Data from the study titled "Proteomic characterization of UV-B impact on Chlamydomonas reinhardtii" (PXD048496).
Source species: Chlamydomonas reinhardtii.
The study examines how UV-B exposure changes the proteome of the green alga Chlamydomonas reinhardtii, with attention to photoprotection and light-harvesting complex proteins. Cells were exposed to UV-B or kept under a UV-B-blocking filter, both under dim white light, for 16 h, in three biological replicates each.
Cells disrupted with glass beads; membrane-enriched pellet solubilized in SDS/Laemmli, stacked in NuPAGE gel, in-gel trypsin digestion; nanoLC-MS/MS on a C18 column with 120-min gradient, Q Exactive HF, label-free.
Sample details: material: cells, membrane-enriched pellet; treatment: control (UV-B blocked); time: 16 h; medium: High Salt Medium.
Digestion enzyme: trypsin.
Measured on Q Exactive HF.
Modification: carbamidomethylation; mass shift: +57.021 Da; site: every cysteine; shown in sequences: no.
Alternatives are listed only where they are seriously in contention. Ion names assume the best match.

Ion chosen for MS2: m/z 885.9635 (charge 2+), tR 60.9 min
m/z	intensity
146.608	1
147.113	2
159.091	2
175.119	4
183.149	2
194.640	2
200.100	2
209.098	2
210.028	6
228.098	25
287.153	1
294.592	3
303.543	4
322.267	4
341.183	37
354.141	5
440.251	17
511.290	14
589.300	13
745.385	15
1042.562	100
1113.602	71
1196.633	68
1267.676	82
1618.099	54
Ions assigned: 159.091 (immonium W); 175.119 (y1); 200.100 (a2); 228.098 (b2); 341.183 (b3); 440.251 (b4); 511.290 (b5); 589.300 (y4); 1042.562 (y8); 1113.602 (y9); 1267.676 (y11-CH4SO)
Ranking:
#1 (+27.99)-AQLVAM(+15.99)APIKDEWVR, probability 90%
Calculated mass: 1769.9134 Da
Intensity explained: 68%
Cleavages seen: 8 of 14
Protein's organism: Chlamydomonas reinhardtii
Order not shown by the fragments: A1-Q2, P8-D11, E12-V14